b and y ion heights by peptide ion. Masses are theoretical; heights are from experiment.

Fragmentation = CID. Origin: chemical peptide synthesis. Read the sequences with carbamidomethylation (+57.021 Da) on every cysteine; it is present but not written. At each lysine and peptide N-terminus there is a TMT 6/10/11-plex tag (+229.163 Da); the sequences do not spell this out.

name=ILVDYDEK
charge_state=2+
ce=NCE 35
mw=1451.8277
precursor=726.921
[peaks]
1110.588 | 57 = y7+; 1077.567 | 18 = b7+; 997.504 | 41 = y6+;
948.524 | 70 = b6+; 898.436 | 50 = y5+; 833.497 | 12 = b5+;
783.409 | 94 = y4+; 670.434 | 100 = b4+; 620.345 | 15 = y3+;
555.407 | 34 = b3+; 505.318 | 83 = y2+; 456.338 | 45 = b2+;
376.276 | 25 = y1+; 343.254 | 42 = b1+

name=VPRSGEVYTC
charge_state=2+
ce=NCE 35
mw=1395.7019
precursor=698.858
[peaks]
1218.668 | 9 = b9+; 1117.620 | 27 = b8+; 1068.478 | 100 = y9+;
971.425 | 5 = y8+; 954.557 | 25 = b7+; 855.489 | 13 = b6+;
815.324 | 8 = y7+; 726.446 | 1 = b5+; 671.271 | 9 = y5+;
669.424 | 23 = b4+; 609.838 | 91 = b9++; 582.393 | 9 = b3+;
559.314 | 23 = b8++; 542.228 | 4 = y4+; 534.743 | 1 = y9++;
486.216 | 4 = y8++; 477.782 | 19 = b7++; 443.159 | 6 = y3+;
428.248 | 58 = b6++; 426.291 | 4 = b2+; 363.727 | 1 = b5++;
329.239 | 39 = b1+; 280.096 | 21 = y2+

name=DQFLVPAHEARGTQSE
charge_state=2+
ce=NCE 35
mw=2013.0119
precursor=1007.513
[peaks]
1669.829 | 19 = y15+; 1394.702 | 20 = y13+; 1266.668 | 26 = b9+;
1137.625 | 33 = b8+; 933.987 | 100 = b15++; 929.529 | 28 = b6+;
877.401 | 68 = y8+; 835.418 | 1 = y15++; 832.477 | 3 = b5+;
748.358 | 4 = y7+; 620.324 | 39 = b3+; 591.779 | 1 = y11++;
464.199 | 12 = y4+; 345.197 | 33 = b1+

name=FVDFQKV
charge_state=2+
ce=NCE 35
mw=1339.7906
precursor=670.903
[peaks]
964.567 | 32 = y6+; 866.461 | 12 = b5+; 865.498 | 27 = y5+;
750.471 | 100 = y4+; 738.402 | 6 = b4+; 612.363 | 42 = b6++;
603.403 | 18 = y3+; 591.334 | 99 = b3+; 476.307 | 17 = b2+;
475.344 | 8 = y2+; 377.239 | 30 = b1+; 375.739 | 3 = y4++